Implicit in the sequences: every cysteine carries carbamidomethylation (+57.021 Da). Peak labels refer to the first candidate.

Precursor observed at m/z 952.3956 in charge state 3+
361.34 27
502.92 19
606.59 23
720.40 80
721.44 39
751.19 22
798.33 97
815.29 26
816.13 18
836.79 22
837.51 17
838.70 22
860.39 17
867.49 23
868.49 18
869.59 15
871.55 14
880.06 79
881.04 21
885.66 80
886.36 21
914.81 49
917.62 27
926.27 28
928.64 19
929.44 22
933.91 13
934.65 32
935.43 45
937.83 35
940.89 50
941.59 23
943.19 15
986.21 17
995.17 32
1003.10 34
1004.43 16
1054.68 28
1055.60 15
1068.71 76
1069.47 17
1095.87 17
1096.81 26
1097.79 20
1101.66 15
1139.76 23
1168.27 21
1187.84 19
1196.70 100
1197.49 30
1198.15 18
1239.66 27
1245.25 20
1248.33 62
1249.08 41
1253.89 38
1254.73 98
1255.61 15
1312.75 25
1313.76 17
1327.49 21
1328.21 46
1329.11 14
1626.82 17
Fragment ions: y3 = 361.34; y6 = 720.40; y7 = 867.49; y8 = 1004.43; y8++ = 502.92; y9 = 1101.66; y12++ = 751.19; y13++ = 815.29; y14++ = 880.06; y15++ = 937.83; y16++ = 1003.10; y17++ = 1095.87; y18++ = 1139.76; y19++ = 1168.27; y20++ = 1196.70; y20+++ = 798.33; y21++ = 1253.89; y22+++ = 885.66; y23+++ = 914.81; b16++ = 926.27; b17++ = 995.17; b18++ = 1068.71; b21++ = 1248.33; b22++ = 1312.75; y15-H2O++ = 928.64; y21-H2O++ = 1245.25; b16-H2O++ = 917.62; y22++ or y11-NH3 = 1327.49; y6 13C = 721.44
Interpretation: NSFDGGSWMDEERDQPHFPFDEGR - 99%
Calculated monoisotopic mass: 2854.1678 Da
Error: -1.0 ppm
Cleavages seen: 18 of 23
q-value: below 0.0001
Neutral mass: 2854.165 Da
Residues the ladder does not order: R13-Q15, P19-D21, G23-R24

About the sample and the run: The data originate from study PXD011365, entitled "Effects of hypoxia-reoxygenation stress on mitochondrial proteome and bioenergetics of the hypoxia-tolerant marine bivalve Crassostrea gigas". In terms of species, the sample is from Magallana gigas. Digestion of the proteins employed trypsin. Fragments were measured at unit resolution, so match them within 0.5 m/z.